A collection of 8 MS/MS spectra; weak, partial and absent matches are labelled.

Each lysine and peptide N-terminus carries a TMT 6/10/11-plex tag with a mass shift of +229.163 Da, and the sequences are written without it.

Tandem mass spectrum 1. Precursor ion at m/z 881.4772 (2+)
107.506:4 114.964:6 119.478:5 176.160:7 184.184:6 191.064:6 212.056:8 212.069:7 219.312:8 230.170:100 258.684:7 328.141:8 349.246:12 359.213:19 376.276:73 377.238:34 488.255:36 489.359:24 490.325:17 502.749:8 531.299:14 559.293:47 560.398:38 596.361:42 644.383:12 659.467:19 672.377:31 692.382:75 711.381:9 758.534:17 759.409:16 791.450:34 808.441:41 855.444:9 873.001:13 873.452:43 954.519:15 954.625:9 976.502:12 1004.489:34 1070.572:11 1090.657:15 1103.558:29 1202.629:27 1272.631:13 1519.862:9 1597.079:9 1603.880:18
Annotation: none
Match: no peptide assigned

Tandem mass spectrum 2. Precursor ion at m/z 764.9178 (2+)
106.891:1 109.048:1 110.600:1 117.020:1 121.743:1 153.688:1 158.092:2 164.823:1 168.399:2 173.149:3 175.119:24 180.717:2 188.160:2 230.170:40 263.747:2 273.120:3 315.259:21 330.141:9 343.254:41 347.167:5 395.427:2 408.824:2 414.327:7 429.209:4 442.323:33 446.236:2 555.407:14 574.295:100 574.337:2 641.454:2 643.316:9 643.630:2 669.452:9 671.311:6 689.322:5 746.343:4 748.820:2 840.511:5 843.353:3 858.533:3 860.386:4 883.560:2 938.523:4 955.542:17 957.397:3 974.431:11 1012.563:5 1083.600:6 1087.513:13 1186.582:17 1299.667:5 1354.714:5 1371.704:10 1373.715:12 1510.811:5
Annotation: 175.119 y1+ +R; 347.167 y3+ +GD; 446.236 y4+ +V; 574.295 y6+ +GA; 689.322 y7+ +N[Deamidated]; 746.343 y8+ +G; 860.386 y9+ +N; 974.431 y10+ +N; 1087.513 y11+ +I; 1186.582 y12+ +V; 343.254 b1+ +L; 442.323 b2+ +V; 555.407 b3+ +I; 669.452 b4+ +N; 840.511 b6+ +NG; 955.542 b7+ +N[Deamidated]; 1012.563 b8+ +G; 1083.600 b9+ +A; 1354.714 b12+ +VGD; 158.092 y1-NH3+; 273.120 y2-NH3+; 330.141 y3-NH3+; 429.209 y4-NH3+; 671.311 y7-H2O+; 843.353 y9-NH3+; 957.397 y10-NH3+; 938.523 b7-NH3+; 315.259 a1+; 414.327 a2+; 641.454 a4+; 230.170 cleaved tag
Match: LVINNGN[Deamidated]GAVGDR
Probability correct: 99%
Modified residues: deamidation on N7 | Precursor mass error: +0.2 ppm | Explained intensity: 85% | Protein: CD44 antigen (CD44, Q28284) | Organism: Canis lupus | Order not shown by the fragments: G11-D12

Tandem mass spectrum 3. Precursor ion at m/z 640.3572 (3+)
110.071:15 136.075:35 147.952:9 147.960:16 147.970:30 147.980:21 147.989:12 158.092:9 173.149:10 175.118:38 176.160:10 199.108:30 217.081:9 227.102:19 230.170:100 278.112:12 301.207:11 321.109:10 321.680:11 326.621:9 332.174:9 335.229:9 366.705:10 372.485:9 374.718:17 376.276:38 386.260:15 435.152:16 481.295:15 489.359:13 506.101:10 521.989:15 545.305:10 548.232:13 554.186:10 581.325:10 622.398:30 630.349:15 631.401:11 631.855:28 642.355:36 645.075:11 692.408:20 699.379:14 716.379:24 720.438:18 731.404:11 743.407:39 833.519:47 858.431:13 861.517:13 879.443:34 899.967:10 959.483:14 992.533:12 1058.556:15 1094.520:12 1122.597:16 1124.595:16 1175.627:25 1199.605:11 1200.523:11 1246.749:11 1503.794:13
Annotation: 175.118 y1+ +R; 545.305 y4+ +ELQ; 642.355 y5+ +P; 321.680 y5++; 743.407 y6+ +T; 858.431 y7+ +D; 959.483 y8+ +T; 1058.556 y9+ +V; 374.718 b5++; 861.517 b6+ +I; 1503.794 b12+; 158.092 y1-NH3+; 731.404 b5-NH3+; 630.349 b10-H2O++; 833.519 a6+; 230.170 cleaved tag
Match: GR[Methyl]GFSIVTDTPELQR
Probability correct: 70%

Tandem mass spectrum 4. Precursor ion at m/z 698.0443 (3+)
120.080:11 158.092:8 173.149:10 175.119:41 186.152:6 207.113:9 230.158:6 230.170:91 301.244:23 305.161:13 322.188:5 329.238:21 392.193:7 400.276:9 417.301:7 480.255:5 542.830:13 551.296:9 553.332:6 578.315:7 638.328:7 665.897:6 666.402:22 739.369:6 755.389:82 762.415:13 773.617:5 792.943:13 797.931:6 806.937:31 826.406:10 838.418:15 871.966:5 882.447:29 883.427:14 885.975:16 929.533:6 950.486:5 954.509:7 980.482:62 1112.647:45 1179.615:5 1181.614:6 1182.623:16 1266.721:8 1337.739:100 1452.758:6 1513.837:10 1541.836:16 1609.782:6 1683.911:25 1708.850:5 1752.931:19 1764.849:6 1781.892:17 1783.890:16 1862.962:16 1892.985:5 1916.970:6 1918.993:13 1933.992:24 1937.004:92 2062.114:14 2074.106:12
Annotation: 175.119 y1+ +R; 322.188 y2+ +F; 480.255 y4+ +AS; 551.296 y5+ +A; 638.328 y6+ +S; 739.369 y7+ +T; 826.406 y8+ +S; 883.427 y9+ +G; 980.482 y10+ +P; 1337.739 y11+ +K; 1452.758 y12+ +D; 882.447 y15++ +AH[Oxidation]S; 329.238 b1+ +V; 400.276 b2+ +A; 553.332 b3+ +H[Oxidation]; 755.389 b5+ +SD; 1112.647 b6+ +K; 1266.721 b8+ +PG; 1541.836 b11+ +STS; 806.937 b12++ +A; 1683.911 b13+ +A; 885.975 b14++ +S; 158.092 y1-NH3+; 305.161 y2-NH3+; 392.193 y3-NH3+; 838.418 y14-NH3++; 762.415 b11-H2O++; 797.931 b12-H2O++; 1752.931 b14-H2O+; 301.244 a1+; 1513.837 a11+; 120.080 F immonium; 230.170 cleaved tag
Match: VAH[Oxidation]SDKPGSTSAASFR
Probability correct: 90%
Modified residues: oxidation on H3 | Precursor mass error: -0.2 ppm | Explained intensity: 67% | Protein: VAMP associated protein A (VAPA, A0A8C0QN06) | Organism: Canis lupus | Order not shown by the fragments: none

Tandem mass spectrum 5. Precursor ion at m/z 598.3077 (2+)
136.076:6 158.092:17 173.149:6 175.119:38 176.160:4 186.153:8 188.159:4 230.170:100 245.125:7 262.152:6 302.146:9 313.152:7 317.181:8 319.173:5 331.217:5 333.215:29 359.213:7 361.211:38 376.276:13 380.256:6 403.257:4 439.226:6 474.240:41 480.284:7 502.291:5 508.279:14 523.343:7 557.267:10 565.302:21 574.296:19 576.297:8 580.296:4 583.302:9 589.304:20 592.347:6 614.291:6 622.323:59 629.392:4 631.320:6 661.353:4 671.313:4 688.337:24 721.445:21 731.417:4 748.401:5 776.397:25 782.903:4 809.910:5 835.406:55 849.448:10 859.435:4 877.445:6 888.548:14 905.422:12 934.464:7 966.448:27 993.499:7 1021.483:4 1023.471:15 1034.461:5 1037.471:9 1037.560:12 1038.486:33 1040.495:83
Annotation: 175.119 y1+ +R; 262.152 y2+ +S; 319.173 y3+ +G; 574.296 y6+ +PGT; 631.320 y7+ +G; 688.337 y8+ +G; 835.406 y9+ +F; 361.211 b1+ +M; 508.279 b2+ +F; 565.302 b3+ +G; 622.323 b4+ +G; 776.397 b6+ +PG; 877.445 b7+ +T; 934.464 b8+ +G; 158.092 y1-NH3+; 245.125 y2-NH3+; 302.146 y3-NH3+; 557.267 y6-NH3+; 614.291 y7-NH3+; 671.313 y8-NH3+; 859.435 b7-H2O+; 333.215 a1+; 480.284 a2+; 748.401 a6+; 849.448 a7+; 589.304 prec-H2O++; 313.152 GPGT internal; 230.170 cleaved tag
Match: MFGGPGTGSR
Probability correct: 99%
Modified residues: only the fixed ones | Precursor mass error: -0.8 ppm | Explained intensity: 57% | Protein: Vimentin (VIM, A0A8C0N8E3) | Organism: Canis lupus | Order not shown by the fragments: P5-G6

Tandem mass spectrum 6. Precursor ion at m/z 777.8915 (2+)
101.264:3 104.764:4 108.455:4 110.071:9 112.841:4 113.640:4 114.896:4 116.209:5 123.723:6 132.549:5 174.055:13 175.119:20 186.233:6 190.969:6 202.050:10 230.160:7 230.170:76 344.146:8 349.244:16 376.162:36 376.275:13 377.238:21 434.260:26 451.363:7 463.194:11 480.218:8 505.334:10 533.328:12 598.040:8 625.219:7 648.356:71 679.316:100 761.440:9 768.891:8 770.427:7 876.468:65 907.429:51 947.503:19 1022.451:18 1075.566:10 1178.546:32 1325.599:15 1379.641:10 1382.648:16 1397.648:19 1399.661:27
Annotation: 175.119 y1+ +R; 480.218 y3+ +SW[Dioxidation]; 679.316 y5+ +AQ; 907.429 y7+ +LD; 1022.451 y8+ +D; 1178.546 y10+ +GV; 377.238 b1+ +F; 434.260 b2+ +G; 533.328 b3+ +V; 648.356 b4+ +D; 761.440 b5+ +L; 876.468 b6+ +D; 947.503 b7+ +A; 1075.566 b8+ +Q; 376.162 y2-NH3+; 463.194 y3-NH3+; 349.244 a1+; 505.334 a3+; 768.891 prec-H2O++; 344.146 DLD internal; 230.170 cleaved tag
Match: FGVDLDAQSW[Dioxidation]R
Probability correct: 90%
Modified residues: dioxidation on W10 | Precursor mass error: +0.5 ppm | Explained intensity: 74% | Order not shown by the fragments: S9-W10

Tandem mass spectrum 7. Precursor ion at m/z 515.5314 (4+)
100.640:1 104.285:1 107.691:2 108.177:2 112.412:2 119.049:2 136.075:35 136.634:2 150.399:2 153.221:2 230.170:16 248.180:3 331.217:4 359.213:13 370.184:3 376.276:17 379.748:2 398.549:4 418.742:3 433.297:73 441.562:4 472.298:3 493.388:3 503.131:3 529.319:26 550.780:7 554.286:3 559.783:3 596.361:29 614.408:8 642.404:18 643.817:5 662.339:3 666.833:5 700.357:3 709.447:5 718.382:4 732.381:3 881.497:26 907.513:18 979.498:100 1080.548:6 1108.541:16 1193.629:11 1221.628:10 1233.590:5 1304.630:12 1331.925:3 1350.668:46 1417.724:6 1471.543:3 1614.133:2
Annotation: 376.276 y1+ +K; 433.297 y2+ +G; 596.361 y3+ +Y; 709.447 y4+ +I; 1233.590 y8+; 1304.630 y9+ +A; 359.213 b1+ +E; 472.298 b2+ +I; 529.319 b3+ +G; 642.404 b4+ +L; 979.498 b7+ +LAD[Cation:Ca]; 1108.541 b8+ +E; 1221.628 b9+ +I; 1350.668 b10+ +E; 643.817 y9-H2O++; 700.357 y10-H2O++; 331.217 a1+; 614.408 a4+; 1080.548 a8+; 1193.629 a9+; 136.075 Y immonium; 230.170 cleaved tag
Match: EIGLLADEIEIYGK with a calcium ion in place of two protons (+37.947 Da); the site is not settled
Probability correct: 90%
Protein: Monofunctional C1-tetrahydrofolate synthase, mitochondrial (MTHFD1L, A0A8C0SRB2) | Organism: Canis lupus

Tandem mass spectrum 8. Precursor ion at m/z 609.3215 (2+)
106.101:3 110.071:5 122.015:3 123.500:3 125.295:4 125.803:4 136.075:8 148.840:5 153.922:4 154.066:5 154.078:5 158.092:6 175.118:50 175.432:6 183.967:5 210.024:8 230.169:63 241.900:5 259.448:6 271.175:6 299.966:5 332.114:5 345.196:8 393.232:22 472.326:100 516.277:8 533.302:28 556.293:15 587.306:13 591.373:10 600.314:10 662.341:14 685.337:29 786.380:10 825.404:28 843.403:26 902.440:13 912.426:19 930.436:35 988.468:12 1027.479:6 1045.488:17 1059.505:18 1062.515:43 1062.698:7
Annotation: 175.118 y1+ +R; 533.302 y5+; 662.341 y6+ +E; 825.404 y7+ +Y; 393.232 b1+ +Y; 556.293 b2+ +Y; 685.337 b3+ +E; 786.380 b4+ +T; 843.403 b5+ +G; 930.436 b6+ +S; 158.092 y1-NH3+; 271.175 y2-NH3+; 516.277 y5-NH3+; 912.426 b6-H2O+; 902.440 a6+; 600.314 prec-H2O++; 136.075 Y immonium; 230.169 cleaved tag
Match: YYETGSIR
Probability correct: 99%
Modified residues: only the fixed ones | Precursor mass error: -0.5 ppm | Explained intensity: 55% | Order not shown by the fragments: none

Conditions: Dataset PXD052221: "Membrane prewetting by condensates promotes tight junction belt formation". The sample under study is from Canis lupus familiaris. Cleavage enzyme: trypsin. Acquisition was done on Orbitrap Fusion Lumos.